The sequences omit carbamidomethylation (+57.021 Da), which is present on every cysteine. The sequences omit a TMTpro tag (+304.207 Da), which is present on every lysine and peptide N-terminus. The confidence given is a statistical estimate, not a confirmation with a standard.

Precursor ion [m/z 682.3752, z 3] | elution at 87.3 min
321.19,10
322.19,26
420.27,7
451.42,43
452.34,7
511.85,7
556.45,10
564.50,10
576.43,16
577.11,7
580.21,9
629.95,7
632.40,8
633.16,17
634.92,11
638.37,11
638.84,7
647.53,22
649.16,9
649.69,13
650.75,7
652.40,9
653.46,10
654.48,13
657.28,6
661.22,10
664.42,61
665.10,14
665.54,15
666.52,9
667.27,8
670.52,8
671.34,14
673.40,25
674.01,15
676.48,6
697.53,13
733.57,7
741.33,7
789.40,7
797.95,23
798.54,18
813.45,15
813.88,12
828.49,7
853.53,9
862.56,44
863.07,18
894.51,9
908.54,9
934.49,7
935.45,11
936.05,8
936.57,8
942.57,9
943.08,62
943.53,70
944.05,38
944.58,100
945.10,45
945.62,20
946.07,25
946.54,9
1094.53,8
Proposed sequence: DKVAELENSEFR (0.99)
Mods: only the fixed ones | Calculated monoisotopic mass: 2044.1086 Da | Bond coverage: 9 of 11 | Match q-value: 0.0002 | Species: Homo sapiens | Order not fixed by the main ion series: K2-V3, N8-S9
Fragment assignments: y2 at 322.19, y3 at 451.42, y5 at 652.40, y7 at 894.51, y9 at 1094.53, y11²⁺ at 813.45, b1 at 420.27, b4²⁺ at 511.85, b5²⁺ at 576.43, b6²⁺ at 633.16, b7²⁺ at 697.53, b9²⁺ at 797.95, b10²⁺ at 862.56, b11²⁺ at 936.05, b3-NH3 at 934.49, b10-H2O²⁺ at 853.53, precursor-H2O³⁺ at 676.48, y3 13C at 452.34

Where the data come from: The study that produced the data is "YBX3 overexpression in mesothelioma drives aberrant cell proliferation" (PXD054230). Source organism: Homo sapiens. The sample: material: cultured cells; extract: OOPS interface (RNA-bound proteins); mixed conditions: mesothelioma patient-derived cell lines 7T, 8T, 13T and healthy primary control cells. Digestion protease: trypsin. The peptide ions were fragmented by CID; the mass spectrometer was Orbitrap Fusion Lumos. Fragments were measured at unit resolution, so match them within 0.5 m/z.